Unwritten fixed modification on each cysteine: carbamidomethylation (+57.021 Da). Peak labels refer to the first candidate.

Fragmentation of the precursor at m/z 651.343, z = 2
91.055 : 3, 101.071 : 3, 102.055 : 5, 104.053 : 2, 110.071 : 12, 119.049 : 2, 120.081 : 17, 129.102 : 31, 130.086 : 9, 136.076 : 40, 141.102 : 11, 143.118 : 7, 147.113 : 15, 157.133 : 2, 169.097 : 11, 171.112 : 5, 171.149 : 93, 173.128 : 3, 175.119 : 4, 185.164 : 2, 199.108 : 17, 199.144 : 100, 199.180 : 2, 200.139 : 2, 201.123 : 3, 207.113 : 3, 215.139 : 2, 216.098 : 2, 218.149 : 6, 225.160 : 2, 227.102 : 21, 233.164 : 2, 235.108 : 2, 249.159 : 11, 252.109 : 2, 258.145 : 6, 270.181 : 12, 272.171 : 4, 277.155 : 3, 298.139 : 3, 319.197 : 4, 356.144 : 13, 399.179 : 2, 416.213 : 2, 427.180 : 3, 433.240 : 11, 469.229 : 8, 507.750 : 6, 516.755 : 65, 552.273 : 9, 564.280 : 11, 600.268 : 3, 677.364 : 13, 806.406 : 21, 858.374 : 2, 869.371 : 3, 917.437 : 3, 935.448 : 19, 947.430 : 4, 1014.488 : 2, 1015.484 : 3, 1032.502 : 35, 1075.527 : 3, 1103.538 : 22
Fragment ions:
* 147.113 = y1
* 218.149 = y2
* 319.197 = y3
* 433.240 = y4
* 564.280 = y5
* 677.364 = y6
* 806.406 = y7
* 935.448 = y8
* 1032.502 = y9
* 516.755 = y9^2+
* 1103.538 = y10
* 552.273 = y10^2+
* 199.144 = b2
* 270.181 = b3
* 129.102 = y1-H2O
* 130.086 = y1-NH3
* 200.139 = y2-H2O
* 201.123 = y2-NH3
* 416.213 = y4-NH3
* 917.437 = y8-H2O
* 1014.488 = y9-H2O
* 1015.484 = y9-NH3
* 507.750 = y9-H2O^2+
* 171.149 = a2
* 141.102 = internal AP-CO
* 143.118 = internal VA-CO
* 169.097 = internal AP
* 171.112 = internal VA
* 199.108 = internal PE-CO
* 216.098 = internal NT
* 227.102 = internal PE
* 298.139 = internal APE
* 356.144 = internal PEE
* 427.180 = internal APEE
* 469.229 = internal PEEL
* 600.268 = internal PEELM
* 102.055 = imm E
* 104.053 = imm M
Top candidate: VVAPEELMNTAK
Match probability: 99%
Alternatives: none in contention
Mods: none
Matched intensity: 81%
Bonds covered: 10 of 11
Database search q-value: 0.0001
Protein match: short-chain-enoyl-CoA hydratase (crt, C7G753)
Location: 189-200
Observed mass: 1300.671 Da
Order not shown by the fragments: none

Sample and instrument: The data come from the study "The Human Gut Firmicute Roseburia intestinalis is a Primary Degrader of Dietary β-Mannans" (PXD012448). Sample source (organism): Roseburia intestinalis L1-82. Sample conditions: strain: L1-82; genome: PRJNA30005; medium: YCFA with 0.5% glucose; time: mid-exponential phase. Enzymatic digestion was performed using trypsin. The mass spectrometer used was Q Exactive, with HCD as the fragmentation method.